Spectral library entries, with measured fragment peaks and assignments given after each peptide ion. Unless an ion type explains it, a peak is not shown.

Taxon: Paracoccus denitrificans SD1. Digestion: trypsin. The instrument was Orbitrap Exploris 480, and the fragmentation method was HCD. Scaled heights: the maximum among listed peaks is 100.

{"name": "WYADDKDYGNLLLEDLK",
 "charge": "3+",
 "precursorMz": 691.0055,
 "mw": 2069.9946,
 "peaks": [[147.113, 25, "y1"], [159.092, 100, "imm(W)"], [199.180, 14, "int. LL-CO"], [227.175, 8, "int. LL"], [242.187, 6, "y2-H2O"], [243.134, 11, "int. LE"], [244.129, 9, "int. DK"], [260.197, 58, "y2"], [322.155, 90, "a2"], [350.151, 18, "b2"], [358.159, 17, "int. LED"], [375.224, 22, "y3"], [471.245, 11, "int. LLED"], [486.255, 8, "y4-H2O"], [504.265, 34, "y4"], [617.350, 77, "y5"], [710.886, 9, "y12^2"], [730.433, 56, "y6"], [768.400, 14, "y13^2"], [825.918, 7, "y14^2"], [843.519, 22, "y7"], [861.435, 41, "y15^2"], [877.340, 9, "b7-NH3"], [934.448, 7, "y16-NH3^2"], [942.966, 30, "y16^2"], [957.552, 11, "y8"], [1014.589, 25, "y9"], [1097.424, 8, "b9-NH3"], [1177.648, 25, "y10"], [1211.468, 8, "b10-NH3"], [1228.490, 8, "b10"], [1292.676, 24, "y11"]]}
Estimated probability: 0.99